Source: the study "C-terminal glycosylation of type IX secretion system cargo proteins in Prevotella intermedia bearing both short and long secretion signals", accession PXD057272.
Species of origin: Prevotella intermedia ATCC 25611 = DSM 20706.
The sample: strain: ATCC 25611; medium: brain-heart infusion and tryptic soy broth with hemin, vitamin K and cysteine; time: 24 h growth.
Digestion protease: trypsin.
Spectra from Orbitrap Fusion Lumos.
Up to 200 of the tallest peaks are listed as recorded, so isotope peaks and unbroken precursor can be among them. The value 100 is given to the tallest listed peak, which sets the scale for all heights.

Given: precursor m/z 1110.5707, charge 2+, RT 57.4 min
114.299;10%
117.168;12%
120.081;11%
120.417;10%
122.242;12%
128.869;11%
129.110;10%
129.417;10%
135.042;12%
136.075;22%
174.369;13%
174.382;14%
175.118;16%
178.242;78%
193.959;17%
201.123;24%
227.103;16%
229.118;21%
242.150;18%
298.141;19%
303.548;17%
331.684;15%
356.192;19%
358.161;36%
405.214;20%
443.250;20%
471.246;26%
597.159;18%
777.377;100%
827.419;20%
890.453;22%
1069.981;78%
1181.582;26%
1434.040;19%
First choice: VEEIIENVIYQIPAEFADK
Confidence: highly likely, 90%
Other contenders: n/a
Modifications: none; Molecular formula: C102H158N22O33; Calculated mass: 2219.1362 Da; Intensity explained: 46%; Cleavages seen: 7 of 18; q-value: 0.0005; From protein: Cell division protein FtsA (ftsA, A0A2A6EGI0); Protein positions: 292-310; Protein's organism: Prevotella intermedia; Measured neutral mass: 2219.127 Da; Residues whose order the peaks leave open: V1-E2, I5-N7, V8-I9, Y10-Q11, P13-K19
Ion assignments: 120.081 immonium F, 136.075 immonium Y, 201.123 a2, 229.118 b2, 298.141 internal-PAE, 358.161 b3, 405.214 internal-IYQ, 443.250 a4, 471.246 b4, 777.377 y7, 827.419 b7, 890.453 y8, 1181.582 y10